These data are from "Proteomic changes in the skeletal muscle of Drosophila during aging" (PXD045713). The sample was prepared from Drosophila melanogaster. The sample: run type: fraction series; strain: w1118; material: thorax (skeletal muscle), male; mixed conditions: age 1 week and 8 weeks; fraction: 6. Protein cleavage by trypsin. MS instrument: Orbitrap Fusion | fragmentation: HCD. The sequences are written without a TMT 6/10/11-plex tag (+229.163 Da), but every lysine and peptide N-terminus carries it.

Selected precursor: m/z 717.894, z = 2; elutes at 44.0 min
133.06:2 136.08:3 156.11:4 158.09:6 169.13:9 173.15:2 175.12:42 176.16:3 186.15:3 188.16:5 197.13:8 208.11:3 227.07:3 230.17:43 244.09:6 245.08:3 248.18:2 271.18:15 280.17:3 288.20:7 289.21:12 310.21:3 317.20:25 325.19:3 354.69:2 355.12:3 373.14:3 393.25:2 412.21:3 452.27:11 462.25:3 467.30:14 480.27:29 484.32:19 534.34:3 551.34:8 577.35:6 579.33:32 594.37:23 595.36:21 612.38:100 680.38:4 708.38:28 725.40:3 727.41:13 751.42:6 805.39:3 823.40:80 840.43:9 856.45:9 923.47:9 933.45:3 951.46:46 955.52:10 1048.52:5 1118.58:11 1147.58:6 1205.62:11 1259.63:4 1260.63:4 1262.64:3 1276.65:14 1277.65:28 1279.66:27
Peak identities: imm(Y) 136.08; y1-17 158.09; int PV-28 169.13; y1 175.12; int PV 197.13; int ED-18 227.07; whole tag 230.17; int DQ 244.09; int ED 245.08; y2-17 271.18; y2 288.20; a1 289.21; int PVL 310.21; b1 317.20; int QPV 325.19; int EDQ-18 355.12; int EDQ 373.14; a2 452.27; b2-18 462.25; y4-17 467.30; b2 480.27; y4 484.32; a3 551.34; b3 579.33; y5-17 595.36; y5 612.38; a4 680.38; b4 708.38; y6 727.41; b5-18 805.39; b5 823.40; y7 856.45; a6 923.47; b6-18 933.45; b6 951.46; y8 955.52; b7 1048.52; y9 1118.58; b8 1147.58
Sequence: SYVEDQPVLR [0.99]
PTMs: only the fixed ones
Chemical formula: C61[13C]4H104N15[15N]O20
Theoretical neutral mass: 1433.7717 Da
Backbone bonds with an ion: 9 of 9
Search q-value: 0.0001
Protein match: NADH dehydrogenase (ubiquinone) complex I, assembly factor 6 homolog (sicily, Q9VYS5)
Position in protein: 128-137
Stretches of unproven order: none